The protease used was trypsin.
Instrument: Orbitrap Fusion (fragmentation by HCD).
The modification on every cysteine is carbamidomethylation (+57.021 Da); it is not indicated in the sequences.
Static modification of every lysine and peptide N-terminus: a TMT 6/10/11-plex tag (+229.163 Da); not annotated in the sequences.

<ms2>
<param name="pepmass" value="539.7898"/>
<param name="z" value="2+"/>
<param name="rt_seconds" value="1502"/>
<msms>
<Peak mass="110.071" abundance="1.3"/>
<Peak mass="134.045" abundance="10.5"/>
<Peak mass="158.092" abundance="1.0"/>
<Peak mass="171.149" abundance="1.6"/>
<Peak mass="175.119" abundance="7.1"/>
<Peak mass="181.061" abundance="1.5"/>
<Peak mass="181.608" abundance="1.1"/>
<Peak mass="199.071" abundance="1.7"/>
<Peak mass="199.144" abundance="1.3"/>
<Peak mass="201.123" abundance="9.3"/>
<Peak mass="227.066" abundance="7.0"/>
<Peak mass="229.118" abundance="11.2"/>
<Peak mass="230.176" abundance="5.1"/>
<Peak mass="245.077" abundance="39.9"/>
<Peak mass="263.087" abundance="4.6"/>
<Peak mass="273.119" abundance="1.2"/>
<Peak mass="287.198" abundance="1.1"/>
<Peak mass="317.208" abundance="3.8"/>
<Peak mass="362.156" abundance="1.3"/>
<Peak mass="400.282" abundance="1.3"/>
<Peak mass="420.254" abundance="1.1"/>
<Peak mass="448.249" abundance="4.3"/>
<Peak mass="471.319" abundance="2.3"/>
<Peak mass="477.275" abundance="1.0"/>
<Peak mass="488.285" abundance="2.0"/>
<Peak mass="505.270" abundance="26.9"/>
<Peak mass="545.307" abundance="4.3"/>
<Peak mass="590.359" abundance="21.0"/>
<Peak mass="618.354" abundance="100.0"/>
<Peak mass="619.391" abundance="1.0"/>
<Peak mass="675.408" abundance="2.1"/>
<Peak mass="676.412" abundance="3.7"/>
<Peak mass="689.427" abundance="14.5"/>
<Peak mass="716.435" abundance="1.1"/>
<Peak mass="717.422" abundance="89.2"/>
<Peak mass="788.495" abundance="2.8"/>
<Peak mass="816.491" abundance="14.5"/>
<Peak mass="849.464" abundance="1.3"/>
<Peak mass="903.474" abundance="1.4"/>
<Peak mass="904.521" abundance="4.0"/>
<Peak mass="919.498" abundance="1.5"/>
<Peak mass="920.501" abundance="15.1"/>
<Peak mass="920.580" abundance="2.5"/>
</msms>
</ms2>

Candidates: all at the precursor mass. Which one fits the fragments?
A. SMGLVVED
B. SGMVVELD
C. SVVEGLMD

Choice A (SMGLVVED). Ion types: b and y; matched: 9 for A, 3 for B and 2 for C.

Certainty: 99%
Identified fragments:
mz,ion
134.045,y1
263.087,y2
362.156,y3
317.208,b1
448.249,b2
505.270,b3
618.354,b4
717.422,b5
816.491,b6
245.077,y2-H2O
420.254,a2
477.275,a3
590.359,a4
689.427,a5
788.495,a6
171.149,int(VV-CO)
199.144,int(VV)
201.123,int(VE-CO)
229.118,int(VE)